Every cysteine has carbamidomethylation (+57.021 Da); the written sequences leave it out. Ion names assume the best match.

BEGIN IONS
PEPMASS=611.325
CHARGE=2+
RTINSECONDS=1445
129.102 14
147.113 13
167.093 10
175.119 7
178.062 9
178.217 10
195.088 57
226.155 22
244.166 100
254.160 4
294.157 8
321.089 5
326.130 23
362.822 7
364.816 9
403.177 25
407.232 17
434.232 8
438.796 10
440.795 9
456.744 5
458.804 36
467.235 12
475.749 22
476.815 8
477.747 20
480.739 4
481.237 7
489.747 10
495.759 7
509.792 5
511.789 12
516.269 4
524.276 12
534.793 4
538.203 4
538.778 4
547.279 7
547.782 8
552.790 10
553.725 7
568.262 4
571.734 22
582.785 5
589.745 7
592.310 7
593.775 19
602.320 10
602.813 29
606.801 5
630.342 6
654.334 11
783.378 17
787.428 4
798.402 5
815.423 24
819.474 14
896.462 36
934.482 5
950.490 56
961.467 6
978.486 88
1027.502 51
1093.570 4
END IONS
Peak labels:
  244.17 y2
  978.49 b8
  950.49 a8
  602.81 p-NH3(2+)
  403.18 b3
  815.42 b7
  226.16 y2-H2O
  407.23 y3
  819.47 y7
  129.10 y1-H2O
  147.11 y1
  489.75 b8(2+)
  602.32 p-H2O(2+)
  481.24 b8-NH3(2+)
  592.31 y5
  961.47 b8-NH3
  630.34 b5
  798.40 b7-NH3
  480.74 b8-H2O(2+)
  787.43 a7
Putative IDs: {"RMDKVGQYPK": "99%"}
Modified residues: none | Theoretical neutral mass: 1220.6336 Da | Explained intensity: 46% | Bond coverage: 5 of 9 | Measured neutral mass: 1220.635 Da
Probably co-isolated: GHMLENHVER [z=2] - y1 175.12, b2 195.09, b3 326.13, y5 654.33, y6 783.38, y7 896.46, y8 1027.50

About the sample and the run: The biological source of the sample is Macaca mulatta. Sample details: material: depleted plasma; health: cortical injury of primary motor cortex; time: 14 days after injury (before second infusion). The digest was prepared with trypsin. The instrument was Orbitrap Fusion Lumos, and the fragmentation method was HCD.